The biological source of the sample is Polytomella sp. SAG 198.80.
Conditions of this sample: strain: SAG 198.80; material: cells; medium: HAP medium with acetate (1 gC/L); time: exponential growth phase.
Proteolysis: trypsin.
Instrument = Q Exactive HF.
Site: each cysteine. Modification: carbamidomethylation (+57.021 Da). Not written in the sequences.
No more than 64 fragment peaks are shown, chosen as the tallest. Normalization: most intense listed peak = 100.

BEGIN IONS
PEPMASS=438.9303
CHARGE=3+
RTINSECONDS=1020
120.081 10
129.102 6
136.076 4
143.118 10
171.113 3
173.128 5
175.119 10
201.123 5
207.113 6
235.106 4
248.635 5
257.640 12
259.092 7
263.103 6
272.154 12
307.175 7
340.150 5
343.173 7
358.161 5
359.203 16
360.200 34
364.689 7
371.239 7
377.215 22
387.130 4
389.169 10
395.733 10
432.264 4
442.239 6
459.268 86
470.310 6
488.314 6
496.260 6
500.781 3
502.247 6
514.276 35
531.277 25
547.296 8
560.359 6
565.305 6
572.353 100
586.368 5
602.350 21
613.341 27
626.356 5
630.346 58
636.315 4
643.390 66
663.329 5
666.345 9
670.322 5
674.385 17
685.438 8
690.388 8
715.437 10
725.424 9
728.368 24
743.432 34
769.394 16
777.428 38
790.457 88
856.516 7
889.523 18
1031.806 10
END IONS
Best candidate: KISSDVIIVANR (high)
PTMs: none; Calculated monoisotopic mass: 1313.7667 Da; Explained intensity: 41%
Assigned peaks: {"y1": 175.119, "y3-NH3": 343.173, "y3": 360.200, "internal SSDV": 389.169, "y4-NH3": 442.239, "y4": 459.268, "b5": 531.277, "y5": 572.353, "a6": 602.350, "b6": 630.346, "y6": 685.438, "a7": 715.437, "b7-H2O": 725.424, "b7": 743.432, "b8": 856.516}